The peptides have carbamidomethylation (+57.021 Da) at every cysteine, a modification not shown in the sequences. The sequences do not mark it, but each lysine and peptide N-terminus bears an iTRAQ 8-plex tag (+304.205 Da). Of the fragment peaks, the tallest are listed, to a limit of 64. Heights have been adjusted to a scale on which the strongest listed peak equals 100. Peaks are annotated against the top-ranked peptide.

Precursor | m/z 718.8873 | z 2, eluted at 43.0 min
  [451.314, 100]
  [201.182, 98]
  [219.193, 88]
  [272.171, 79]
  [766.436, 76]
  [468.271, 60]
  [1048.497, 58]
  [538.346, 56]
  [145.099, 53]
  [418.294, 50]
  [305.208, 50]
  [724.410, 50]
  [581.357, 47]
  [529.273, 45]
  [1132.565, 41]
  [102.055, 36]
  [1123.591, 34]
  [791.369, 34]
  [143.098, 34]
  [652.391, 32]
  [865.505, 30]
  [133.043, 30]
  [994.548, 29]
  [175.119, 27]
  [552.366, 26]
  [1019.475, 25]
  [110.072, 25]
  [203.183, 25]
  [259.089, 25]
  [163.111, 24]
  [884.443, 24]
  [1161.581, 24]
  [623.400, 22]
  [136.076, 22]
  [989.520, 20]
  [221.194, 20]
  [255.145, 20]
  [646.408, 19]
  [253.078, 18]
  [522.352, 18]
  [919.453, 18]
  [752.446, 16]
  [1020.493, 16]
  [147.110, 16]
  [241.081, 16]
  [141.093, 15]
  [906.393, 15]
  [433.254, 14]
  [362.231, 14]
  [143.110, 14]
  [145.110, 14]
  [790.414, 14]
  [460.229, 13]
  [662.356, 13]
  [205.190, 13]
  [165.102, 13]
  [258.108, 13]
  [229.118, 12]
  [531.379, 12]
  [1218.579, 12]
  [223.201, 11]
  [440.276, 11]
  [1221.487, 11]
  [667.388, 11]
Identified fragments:
- y1 +R, 175.119
- y2 +P, 272.171
- y4 +QE, 529.273
- y6 +FD, 791.369
- y7 +D, 906.393
- y8 +I, 1019.475
- b1 +L, 418.294
- b2 +I, 531.379
- b3 +D, 646.408
- y2-NH3, 255.145
- imm E, 102.055
Proposed peptides:
1. LIDFDQEPR, probability 0.99
Precursor error: -0.9 ppm
Share of listed intensity explained: 19%
Observed mass: 1435.760 Da
Residues the ladder does not order: F4-D5, Q6-E7

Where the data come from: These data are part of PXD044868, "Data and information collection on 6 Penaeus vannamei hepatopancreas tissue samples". Organism: Penaeus vannamei. The sample: material: hepatopancreas; treatment: white spot syndrome virus infection; time: 12 h post infection. For digestion, trypsin was used. Analysis was carried out on Q Exactive HF.